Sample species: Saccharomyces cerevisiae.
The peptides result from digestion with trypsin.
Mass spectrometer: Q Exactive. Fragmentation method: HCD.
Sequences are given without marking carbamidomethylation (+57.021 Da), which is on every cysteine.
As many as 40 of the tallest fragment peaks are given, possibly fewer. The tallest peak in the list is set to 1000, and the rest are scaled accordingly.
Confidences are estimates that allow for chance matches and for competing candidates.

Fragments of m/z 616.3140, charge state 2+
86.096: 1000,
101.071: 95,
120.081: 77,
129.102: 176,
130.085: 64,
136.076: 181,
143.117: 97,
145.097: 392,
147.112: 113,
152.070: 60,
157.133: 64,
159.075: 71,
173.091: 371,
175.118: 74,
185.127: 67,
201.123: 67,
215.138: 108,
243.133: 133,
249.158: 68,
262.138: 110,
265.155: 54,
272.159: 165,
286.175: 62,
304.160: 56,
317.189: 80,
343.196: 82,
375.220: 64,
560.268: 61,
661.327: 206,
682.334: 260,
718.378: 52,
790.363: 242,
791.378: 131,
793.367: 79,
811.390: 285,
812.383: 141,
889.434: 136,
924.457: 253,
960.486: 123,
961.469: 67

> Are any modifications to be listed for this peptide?
No, nothing to report.

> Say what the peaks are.
y1 +R: 175.118
y3 +AA: 317.189
y7: 661.327
y8 +E: 790.363
y9 +V: 889.434
y10 +A: 960.486
b2 +TG: 159.075
b3 +I: 272.159
b4 +A: 343.196
L/I immonium: 86.096

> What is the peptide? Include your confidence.
1. TGIAVEGATDAAR (confidence 99%)

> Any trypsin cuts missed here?
The peptide contains none.

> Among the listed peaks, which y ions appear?
y1, y3, y7, y8, y9 and y10.